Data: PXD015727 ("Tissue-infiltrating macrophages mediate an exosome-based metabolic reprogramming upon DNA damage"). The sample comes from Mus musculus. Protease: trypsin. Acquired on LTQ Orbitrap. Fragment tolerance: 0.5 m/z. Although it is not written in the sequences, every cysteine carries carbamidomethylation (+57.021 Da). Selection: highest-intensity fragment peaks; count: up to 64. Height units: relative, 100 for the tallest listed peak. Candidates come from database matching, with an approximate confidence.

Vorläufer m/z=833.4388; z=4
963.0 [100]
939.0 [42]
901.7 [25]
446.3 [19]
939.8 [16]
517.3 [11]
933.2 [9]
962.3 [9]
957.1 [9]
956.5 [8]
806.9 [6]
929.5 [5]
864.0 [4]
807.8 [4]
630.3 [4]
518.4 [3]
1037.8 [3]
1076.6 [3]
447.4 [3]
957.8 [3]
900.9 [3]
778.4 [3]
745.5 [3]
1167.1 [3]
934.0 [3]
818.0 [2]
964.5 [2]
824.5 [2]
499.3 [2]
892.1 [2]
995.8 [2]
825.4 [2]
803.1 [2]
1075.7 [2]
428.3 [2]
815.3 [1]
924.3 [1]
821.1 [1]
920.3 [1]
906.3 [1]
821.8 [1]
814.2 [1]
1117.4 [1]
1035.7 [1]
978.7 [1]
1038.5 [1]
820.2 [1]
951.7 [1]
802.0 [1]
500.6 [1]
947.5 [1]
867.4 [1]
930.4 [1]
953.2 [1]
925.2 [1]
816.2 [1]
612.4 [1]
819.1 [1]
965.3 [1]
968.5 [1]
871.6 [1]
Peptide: TLAKDTFAATASQLHSNVVNYVQQILAPKDS, probability 90%
Calculated mass: 3329.7256 Da; Matched intensity: 56%; Cleavages seen: 3 of 30; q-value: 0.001; Protein: Aminopeptidase B (Rnpep, Q8VCT3); Residues: 620-650; Species: Mus musculus; Order not fixed by the main ion series: T1-L14, H15-L26, P28-S31
Explained peaks: y4 = 446.3 | y4 13C = 447.4 | y5 = 517.3 | y5 13C = 518.4 | b26-H2O+++ or b26-NH3+++ = 933.2 | b26+++ = 939.0 | y17++ = 956.5 | b27+++ = 963.0